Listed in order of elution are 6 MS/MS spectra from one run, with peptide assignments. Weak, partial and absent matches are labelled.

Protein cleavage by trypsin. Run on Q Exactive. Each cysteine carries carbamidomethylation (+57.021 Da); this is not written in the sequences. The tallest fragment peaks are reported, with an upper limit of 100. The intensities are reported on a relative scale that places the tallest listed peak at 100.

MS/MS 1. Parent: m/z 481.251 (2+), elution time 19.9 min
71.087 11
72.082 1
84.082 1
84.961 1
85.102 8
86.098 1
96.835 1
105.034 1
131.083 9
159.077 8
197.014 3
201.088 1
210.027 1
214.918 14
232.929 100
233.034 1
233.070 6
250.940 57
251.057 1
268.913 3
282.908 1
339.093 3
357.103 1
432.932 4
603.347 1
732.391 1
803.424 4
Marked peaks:
131.083: a2
159.077: b2
803.424: y8
86.098: imm. L/I
603.347: y6
732.391: y7
84.082: imm. K-NH3
Proposed peptides:
1. SAAENSLAAK (75%)

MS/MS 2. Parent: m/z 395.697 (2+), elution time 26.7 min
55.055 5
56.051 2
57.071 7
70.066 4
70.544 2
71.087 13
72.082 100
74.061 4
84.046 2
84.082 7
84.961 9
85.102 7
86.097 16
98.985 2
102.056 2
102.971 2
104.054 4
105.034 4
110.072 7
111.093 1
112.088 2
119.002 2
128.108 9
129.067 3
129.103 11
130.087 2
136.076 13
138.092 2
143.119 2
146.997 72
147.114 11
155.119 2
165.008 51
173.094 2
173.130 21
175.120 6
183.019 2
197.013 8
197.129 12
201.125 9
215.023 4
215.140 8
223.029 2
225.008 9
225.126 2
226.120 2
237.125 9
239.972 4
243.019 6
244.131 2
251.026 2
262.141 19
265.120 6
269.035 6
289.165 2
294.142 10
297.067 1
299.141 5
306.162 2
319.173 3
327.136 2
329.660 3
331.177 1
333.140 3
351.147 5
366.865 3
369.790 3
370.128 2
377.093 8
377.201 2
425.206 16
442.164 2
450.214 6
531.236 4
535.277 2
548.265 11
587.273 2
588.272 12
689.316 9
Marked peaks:
86.097: imm. L/I
548.265: y5
215.140: a2
175.120: y1
104.054: imm. M
531.236: y5-NH3
377.201: y3
102.056: a1
306.162: y2
84.046: imm. E-H2O
225.126: b2-H2O
112.088: imm. R-NH3
331.177: y6++
Proposed peptides:
1. EIGNAMR (75%)

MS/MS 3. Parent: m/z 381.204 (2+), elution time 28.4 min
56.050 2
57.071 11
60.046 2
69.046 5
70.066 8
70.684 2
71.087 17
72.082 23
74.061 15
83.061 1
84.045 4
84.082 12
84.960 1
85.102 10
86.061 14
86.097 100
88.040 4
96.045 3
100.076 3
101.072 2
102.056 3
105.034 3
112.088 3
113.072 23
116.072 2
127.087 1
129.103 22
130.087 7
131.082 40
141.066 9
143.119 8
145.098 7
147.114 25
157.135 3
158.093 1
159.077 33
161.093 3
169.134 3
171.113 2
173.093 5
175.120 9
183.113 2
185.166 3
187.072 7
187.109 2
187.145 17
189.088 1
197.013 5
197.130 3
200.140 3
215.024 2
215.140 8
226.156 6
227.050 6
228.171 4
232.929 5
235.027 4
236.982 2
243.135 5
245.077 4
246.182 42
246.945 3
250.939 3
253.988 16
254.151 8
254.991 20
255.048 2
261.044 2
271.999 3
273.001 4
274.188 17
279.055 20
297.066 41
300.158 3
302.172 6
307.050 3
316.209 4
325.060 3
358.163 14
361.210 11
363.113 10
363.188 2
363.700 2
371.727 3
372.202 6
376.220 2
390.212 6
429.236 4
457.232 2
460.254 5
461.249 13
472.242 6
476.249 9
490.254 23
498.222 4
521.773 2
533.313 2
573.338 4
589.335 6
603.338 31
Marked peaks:
86.097: imm. L/I
246.182: y2
131.082: a2
159.077: b2
603.338: y5
147.114: y1
490.254: y4
72.082: imm. V
129.103: y1-H2O
74.061: a1
358.163: internal-LDE
84.082: imm. K-NH3
141.066: b2-H2O
143.119: internal-GL-CO
254.151: b3-H2O
130.087: y1-NH3
472.242: y4-H2O
302.172: y5++
372.202: precursor-H2O++
498.222: b5-H2O
88.040: imm. D
84.045: imm. E-H2O
245.077: internal-DE
228.171: y2-H2O
102.056: imm. E
171.113: internal-GL
457.232: internal-LDEV
Proposed peptides:
1. TGLDEVK (45%)

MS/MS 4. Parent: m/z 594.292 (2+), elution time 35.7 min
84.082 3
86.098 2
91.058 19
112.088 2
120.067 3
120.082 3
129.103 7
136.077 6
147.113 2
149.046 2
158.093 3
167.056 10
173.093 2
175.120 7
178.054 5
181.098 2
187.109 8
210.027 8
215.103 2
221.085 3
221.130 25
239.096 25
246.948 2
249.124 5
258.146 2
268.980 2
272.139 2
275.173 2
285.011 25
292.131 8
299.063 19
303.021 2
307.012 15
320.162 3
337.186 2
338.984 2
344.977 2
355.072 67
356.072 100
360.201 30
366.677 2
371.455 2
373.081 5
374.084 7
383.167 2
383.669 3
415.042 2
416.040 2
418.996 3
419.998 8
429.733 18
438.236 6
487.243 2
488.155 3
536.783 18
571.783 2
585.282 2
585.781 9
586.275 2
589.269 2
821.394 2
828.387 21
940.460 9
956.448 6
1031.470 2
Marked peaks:
360.201: y4
828.387: b7
429.733: y8++
536.783: y10++
585.781: precursor-NH3++
187.109: a2
175.120: y1
956.448: b9
158.093: y1-NH3
86.098: imm. L/I
585.282: precursor-H2O++
215.103: b2
487.243: y9++
589.269: y6
112.088: imm. R-NH3
272.139: y3-NH3
Proposed peptides:
1. DVDRLNDAGGR (95%)
Modified residues: none

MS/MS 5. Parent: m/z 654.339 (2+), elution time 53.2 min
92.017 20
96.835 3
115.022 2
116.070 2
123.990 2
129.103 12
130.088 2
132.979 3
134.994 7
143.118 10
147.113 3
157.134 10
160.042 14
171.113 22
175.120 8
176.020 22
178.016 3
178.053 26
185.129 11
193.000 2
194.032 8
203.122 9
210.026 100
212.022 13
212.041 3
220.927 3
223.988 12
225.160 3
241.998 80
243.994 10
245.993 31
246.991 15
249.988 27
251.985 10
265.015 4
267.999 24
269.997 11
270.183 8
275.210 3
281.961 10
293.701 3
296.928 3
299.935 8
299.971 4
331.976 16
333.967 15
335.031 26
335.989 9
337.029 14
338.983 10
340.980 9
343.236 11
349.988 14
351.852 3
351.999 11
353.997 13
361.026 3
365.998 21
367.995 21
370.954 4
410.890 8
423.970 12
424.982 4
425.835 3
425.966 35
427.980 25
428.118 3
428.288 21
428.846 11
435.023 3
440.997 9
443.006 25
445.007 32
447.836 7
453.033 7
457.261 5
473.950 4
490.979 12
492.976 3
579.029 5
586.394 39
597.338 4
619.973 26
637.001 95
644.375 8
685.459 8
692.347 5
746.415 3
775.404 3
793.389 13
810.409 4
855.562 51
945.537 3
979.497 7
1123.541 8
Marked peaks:
793.389: y7
185.129: b2
157.134: a2
1123.541: y11
175.120: y1
979.497: y9
692.347: y6
Proposed peptides:
1. LAGSSVTGNQAFR (40%)

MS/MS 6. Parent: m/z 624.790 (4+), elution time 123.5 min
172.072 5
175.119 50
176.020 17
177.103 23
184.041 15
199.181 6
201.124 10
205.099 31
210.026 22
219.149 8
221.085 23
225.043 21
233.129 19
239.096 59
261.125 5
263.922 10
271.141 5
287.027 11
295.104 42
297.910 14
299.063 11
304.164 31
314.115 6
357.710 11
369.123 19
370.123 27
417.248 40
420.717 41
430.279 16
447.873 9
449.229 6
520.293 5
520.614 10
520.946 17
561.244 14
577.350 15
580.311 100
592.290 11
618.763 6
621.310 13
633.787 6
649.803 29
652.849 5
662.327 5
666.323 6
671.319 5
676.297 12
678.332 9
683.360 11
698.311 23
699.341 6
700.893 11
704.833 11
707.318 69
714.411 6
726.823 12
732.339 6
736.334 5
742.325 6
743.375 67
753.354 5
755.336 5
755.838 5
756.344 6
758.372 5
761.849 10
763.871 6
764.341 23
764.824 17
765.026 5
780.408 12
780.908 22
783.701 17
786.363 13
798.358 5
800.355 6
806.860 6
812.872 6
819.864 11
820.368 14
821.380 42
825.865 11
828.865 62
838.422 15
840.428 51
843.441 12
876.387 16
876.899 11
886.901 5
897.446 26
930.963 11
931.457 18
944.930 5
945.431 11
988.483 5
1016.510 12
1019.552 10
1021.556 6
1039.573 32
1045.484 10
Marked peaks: no assignments
Proposed peptides: unknown